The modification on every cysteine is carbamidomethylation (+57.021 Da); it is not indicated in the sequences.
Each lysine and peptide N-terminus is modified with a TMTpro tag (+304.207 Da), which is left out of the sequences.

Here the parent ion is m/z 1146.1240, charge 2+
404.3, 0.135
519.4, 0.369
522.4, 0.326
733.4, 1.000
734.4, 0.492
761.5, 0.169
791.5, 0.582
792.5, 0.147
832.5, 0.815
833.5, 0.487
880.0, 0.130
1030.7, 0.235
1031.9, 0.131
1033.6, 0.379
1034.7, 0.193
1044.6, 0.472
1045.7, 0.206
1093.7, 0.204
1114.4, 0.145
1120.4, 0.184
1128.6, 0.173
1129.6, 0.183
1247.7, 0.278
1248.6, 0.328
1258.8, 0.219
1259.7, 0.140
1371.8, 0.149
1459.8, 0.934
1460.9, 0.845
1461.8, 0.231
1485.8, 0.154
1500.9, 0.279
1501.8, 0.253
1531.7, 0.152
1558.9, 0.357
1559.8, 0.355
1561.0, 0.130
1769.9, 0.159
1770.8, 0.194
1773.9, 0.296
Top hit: VDVDVPDVN[Deamidated]IEGPDAK
Conf.: 0.98
Modifications: deamidation on N9 | Monoisotopic mass: 2290.2190 Da | Explained intensity: 74% | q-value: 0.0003 | Protein match: Neuroblast differentiation-associated protein AHNAK (AHNAK, Q09666) | Species: Homo sapiens | Precursor neutral mass: 2290.233 Da | Stretches of unproven order: V3-D4, P6-D7, V8-N9, G12-D14, A15-K16
Fragment assignments:
404.3, 0.135 = b1
519.4, 0.369 = b2
522.4, 0.326 = y2
733.4, 1.000 = b4
734.4, 0.492 = ?
761.5, 0.169 = ?
791.5, 0.582 = y5
792.5, 0.147 = y5 13C
832.5, 0.815 = b5
833.5, 0.487 = b5 13C
880.0, 0.130 = ?
1030.7, 0.235 = ?
1031.9, 0.131 = ?
1033.6, 0.379 = y7
1034.7, 0.193 = y7 13C
1044.6, 0.472 = b7
1045.7, 0.206 = b7 13C
1093.7, 0.204 = ?
1114.4, 0.145 = ?
1120.4, 0.184 = ?
1128.6, 0.173 = ?
1129.6, 0.183 = ?
1247.7, 0.278 = y9
1248.6, 0.328 = ?
1258.8, 0.219 = b9
1259.7, 0.140 = b9 13C
1371.8, 0.149 = b10
1459.8, 0.934 = y11
1460.9, 0.845 = y11 13C
1461.8, 0.231 = ?
1485.8, 0.154 = ?
1500.9, 0.279 = b11
1501.8, 0.253 = b11 13C
1531.7, 0.152 = ?
1558.9, 0.357 = y12
1559.8, 0.355 = y12 13C
1561.0, 0.130 = ?
1769.9, 0.159 = b14
1770.8, 0.194 = b14 13C
1773.9, 0.296 = ?

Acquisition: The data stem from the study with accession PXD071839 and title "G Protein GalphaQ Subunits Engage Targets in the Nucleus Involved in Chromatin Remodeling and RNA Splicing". Sample organism: Homo sapiens. Sample conditions: strain: HEK293A; material: cells; extract: streptavidin pulldown of biotinylated proteins; multiplexed conditions: Galphaq(Q209L)-TurboID, Galphaq(wild type)-TurboID, TurboID-CaaX control. Proteolytic enzyme: trypsin. Note that the data were acquired on Orbitrap Fusion with CID fragmentation. MS2 resolution: low (0.5 m/z tolerance).